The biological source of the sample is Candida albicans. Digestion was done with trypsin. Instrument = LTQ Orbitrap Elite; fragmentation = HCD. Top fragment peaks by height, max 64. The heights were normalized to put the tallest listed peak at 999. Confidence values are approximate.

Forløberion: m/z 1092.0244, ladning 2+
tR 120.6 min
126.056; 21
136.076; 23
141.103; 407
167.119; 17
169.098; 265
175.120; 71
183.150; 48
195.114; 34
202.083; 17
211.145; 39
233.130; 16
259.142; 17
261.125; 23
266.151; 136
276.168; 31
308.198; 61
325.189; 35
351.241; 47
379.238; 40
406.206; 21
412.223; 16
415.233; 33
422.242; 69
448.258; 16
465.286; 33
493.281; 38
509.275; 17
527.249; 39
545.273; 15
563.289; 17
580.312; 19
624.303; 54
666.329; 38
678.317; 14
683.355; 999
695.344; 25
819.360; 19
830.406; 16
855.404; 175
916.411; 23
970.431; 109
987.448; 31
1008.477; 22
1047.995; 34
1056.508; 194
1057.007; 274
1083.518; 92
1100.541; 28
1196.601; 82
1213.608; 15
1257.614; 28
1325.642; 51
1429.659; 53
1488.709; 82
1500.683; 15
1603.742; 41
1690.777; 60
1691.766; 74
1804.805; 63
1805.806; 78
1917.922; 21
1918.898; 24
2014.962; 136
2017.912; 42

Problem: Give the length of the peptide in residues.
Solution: The peptide has 19 residues.

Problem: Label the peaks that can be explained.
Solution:
m/z 175.120: y(1)+
m/z 276.168: y(2)+
m/z 683.355: y(5)+
m/z 855.404: y(7)+
m/z 970.431: y(8)+
m/z 1083.518: y(9)+
m/z 1196.601: y(10)+
m/z 1325.642: y(11)+
m/z 1488.709: y(12)+
m/z 1603.742: y(13)+
m/z 1690.777: y(14)+
m/z 1804.805: y(15)+
m/z 1917.922: y(16)+
m/z 2014.962: y(17)+
m/z 1056.508: y(18)++
m/z 169.098: b(2)+
m/z 266.151: b(3)+
m/z 379.238: b(4)+
m/z 493.281: b(5)+
m/z 580.312: b(6)+
m/z 695.344: b(7)+
m/z 987.448: b(9)+
m/z 1100.541: b(10)+
m/z 1213.608: b(11)+
m/z 1500.683: b(14)+
m/z 259.142: y(2)-NH3+
m/z 406.206: y(3)-NH3+
m/z 666.329: y(5)-NH3+
m/z 1047.995: y(18)-NH3++
m/z 563.289: b(6)-NH3+
m/z 678.317: b(7)-NH3+
m/z 141.103: a(2)+
m/z 351.241: a(4)+
m/z 465.286: a(5)+
m/z 167.119: internal PP-CO
m/z 183.150: internal PL-CO
m/z 195.114: internal PP
m/z 202.083: internal NS
m/z 211.145: internal PL
m/z 233.130: internal PY-CO
m/z 261.125: internal PY
m/z 308.198: internal PPL
m/z 325.189: internal PLN
m/z 412.223: internal PLNS
m/z 422.242: internal PPLN
m/z 509.275: internal PPLNS
m/z 527.249: internal PLNSD
m/z 624.303: internal PPLNSD
m/z 136.076: imm. Y
m/z 1057.007: y(18)++ isotope
m/z 1691.766: y(14)+ isotope
m/z 1805.806: y(15)+ isotope

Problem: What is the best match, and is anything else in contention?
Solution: APPLNSDYELIDGDPYFTR (prob. 99%)

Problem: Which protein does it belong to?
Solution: Nuo1p (NUO1, A0A1D8PU10), residues 12 to 30.

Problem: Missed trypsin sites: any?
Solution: There are none.

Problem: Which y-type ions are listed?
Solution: y1, y2, y5, y7, y8, y9, y10, y11, y12, y13, y14, y15, y16, y17 and y18.